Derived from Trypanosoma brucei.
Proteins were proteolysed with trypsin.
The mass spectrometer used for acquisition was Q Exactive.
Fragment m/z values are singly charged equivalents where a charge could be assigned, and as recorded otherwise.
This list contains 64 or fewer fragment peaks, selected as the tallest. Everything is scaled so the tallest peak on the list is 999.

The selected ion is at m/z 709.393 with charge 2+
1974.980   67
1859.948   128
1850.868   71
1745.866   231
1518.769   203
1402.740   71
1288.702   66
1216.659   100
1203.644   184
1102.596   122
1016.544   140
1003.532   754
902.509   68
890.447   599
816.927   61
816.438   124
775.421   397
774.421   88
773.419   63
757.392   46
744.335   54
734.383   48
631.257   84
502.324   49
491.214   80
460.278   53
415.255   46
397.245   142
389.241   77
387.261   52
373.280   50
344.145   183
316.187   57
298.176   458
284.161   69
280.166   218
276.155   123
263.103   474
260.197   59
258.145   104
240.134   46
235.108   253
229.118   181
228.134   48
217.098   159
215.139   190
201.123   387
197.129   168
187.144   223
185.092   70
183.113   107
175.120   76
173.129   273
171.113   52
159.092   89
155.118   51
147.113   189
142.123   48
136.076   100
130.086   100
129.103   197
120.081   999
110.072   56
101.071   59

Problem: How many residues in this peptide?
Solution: Number of residues: 13.

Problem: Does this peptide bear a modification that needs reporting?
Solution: No.

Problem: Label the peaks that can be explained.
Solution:
y1-H2O: 129.10
y1-NH3: 130.09
y1: 147.11
a2: 187.14
b2-H2O: 197.13
b2: 215.14
y2: 260.20
b3-H2O: 298.18
b3: 316.19
y3: 373.28
a4: 387.26
b4-H2O: 397.25
b4: 415.26
y4: 502.32
y7: 775.42
y8: 890.45
y9: 1003.53
y10: 1102.60
y11: 1203.64

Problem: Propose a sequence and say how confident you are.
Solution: LTTVIDGSEELLK
Probability: 0.99
Other possibilities: none

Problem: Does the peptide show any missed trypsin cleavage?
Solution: None.

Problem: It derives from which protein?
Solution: leucine--tRNA ligase (Tb11.02.1210, Q386D9), residues 778 to 790.